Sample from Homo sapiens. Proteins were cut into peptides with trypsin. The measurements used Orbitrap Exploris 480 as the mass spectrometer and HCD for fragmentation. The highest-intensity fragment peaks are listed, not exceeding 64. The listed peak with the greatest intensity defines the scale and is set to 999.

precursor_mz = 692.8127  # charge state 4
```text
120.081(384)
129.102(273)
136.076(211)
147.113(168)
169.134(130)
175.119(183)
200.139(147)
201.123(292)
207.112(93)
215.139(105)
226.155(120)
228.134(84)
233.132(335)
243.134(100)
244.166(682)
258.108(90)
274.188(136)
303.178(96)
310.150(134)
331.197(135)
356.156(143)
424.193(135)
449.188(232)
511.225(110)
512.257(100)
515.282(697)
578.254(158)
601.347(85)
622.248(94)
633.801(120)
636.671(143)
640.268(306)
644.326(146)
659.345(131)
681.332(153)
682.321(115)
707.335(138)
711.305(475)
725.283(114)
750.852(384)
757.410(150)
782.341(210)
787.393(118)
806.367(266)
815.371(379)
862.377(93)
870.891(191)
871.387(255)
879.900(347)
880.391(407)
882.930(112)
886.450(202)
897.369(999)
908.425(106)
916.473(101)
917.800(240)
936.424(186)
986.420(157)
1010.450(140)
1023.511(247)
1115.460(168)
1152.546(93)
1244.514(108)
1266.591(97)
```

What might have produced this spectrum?
- TAHNSEAADLEESFNEHELEPSSPK: 0.99

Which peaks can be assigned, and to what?
Imm-F 120.081, y1-H2O 129.102, y1 147.113, int LE-CO 215.139, y2-H2O 226.155, int LE 243.134, y2 244.166, int AAD 258.108, b3 310.150, y3 331.197, b7++ 356.156, b4 424.193, b9++ 449.188, b5 511.225, y9++ 512.257, y5 515.282, y11++ 633.801, b6 640.268, y6 644.326, y12++ 707.335, b7 711.305, y13++ 750.852, y7 757.410, b8 782.341, y14-H2O++ 806.367, y14++ 815.371, y15-H2O++ 870.891, y15-NH3++ 871.387, y15++ 879.900, y8 886.450, b9 897.369, b10 1010.450, y9 1023.511, y10 1152.546, y11 1266.591

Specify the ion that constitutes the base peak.
Identity of m/z 897.369: b9 - the first 9 residues (TAHNSEAAD), charge 1+.

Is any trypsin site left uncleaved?
No site was missed.

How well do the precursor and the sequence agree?
Error +0.3 ppm vs. calculated m/z 692.8125.